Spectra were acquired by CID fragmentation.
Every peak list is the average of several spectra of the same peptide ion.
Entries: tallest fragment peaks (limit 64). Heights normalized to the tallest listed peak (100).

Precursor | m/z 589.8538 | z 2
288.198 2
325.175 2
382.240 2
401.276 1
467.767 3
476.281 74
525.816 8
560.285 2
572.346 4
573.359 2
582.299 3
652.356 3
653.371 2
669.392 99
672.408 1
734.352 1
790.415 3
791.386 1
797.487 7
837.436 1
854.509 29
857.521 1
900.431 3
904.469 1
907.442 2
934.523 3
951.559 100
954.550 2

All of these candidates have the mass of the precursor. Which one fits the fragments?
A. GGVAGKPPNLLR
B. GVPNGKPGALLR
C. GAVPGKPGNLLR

Pick C, GAVPGKPGNLLR. Ion matches (b and y): 2 for A, 2 for B and 9 for C.

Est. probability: 99%
Marked peaks:
mz,ion
288.198,y2+
401.276,y3+
572.346,y5+
669.392,y6+
797.487,y7+
854.509,y8+
951.559,y9+
476.281,y9++
525.816,y10++
934.523,y9-NH3+
467.767,y9-NH3++
382.240,internal-VPGK